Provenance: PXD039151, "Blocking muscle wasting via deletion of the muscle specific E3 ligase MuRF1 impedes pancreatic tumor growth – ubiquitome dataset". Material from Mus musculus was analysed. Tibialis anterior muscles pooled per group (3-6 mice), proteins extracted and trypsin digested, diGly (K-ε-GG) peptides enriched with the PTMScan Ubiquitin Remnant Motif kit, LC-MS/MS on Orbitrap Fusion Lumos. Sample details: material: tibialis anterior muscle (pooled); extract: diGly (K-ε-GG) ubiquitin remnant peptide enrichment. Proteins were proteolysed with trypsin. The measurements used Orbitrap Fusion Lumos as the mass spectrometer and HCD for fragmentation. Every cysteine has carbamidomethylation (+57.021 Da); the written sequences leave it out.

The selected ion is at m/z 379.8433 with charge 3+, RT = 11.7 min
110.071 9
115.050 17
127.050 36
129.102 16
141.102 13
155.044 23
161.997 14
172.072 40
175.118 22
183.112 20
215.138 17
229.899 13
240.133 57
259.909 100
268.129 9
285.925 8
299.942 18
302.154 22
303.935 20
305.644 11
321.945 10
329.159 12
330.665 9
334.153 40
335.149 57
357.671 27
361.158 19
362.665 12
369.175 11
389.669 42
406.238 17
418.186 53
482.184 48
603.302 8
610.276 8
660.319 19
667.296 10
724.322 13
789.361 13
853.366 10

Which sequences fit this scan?
  GNLEK[GG]M[Oxidation]CR [99%]

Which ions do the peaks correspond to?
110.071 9 none
115.050 17 none
127.050 36 none
129.102 16 none
141.102 13 none
155.044 23 b_2-NH3
161.997 14 none
172.072 40 b_2
175.118 22 y_1
183.112 20 none
215.138 17 none
229.899 13 none
240.133 57 none
259.909 100 none
268.129 9 b_3-NH3
285.925 8 none
299.942 18 none
302.154 22 none
303.935 20 none
305.644 11 none
321.945 10 none
329.159 12 none
330.665 9 y_4-CH4SO^2+
334.153 40 none
335.149 57 y_2
357.671 27 none
361.158 19 none
362.665 12 y_4^2+
369.175 11 none
389.669 42 none
406.238 17 none
418.186 53 y_3-CH4SO
482.184 48 y_3
603.302 8 none
610.276 8 none
660.319 19 none
667.296 10 none
724.322 13 y_4
789.361 13 y_5-CH4SO
853.366 10 y_5

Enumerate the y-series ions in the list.
y1, y2, y3, y4 and y5.

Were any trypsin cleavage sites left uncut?
None.

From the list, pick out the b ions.
b2.

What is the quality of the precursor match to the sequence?
Theoretical m/z = 379.8428, thus error = +1.2 ppm.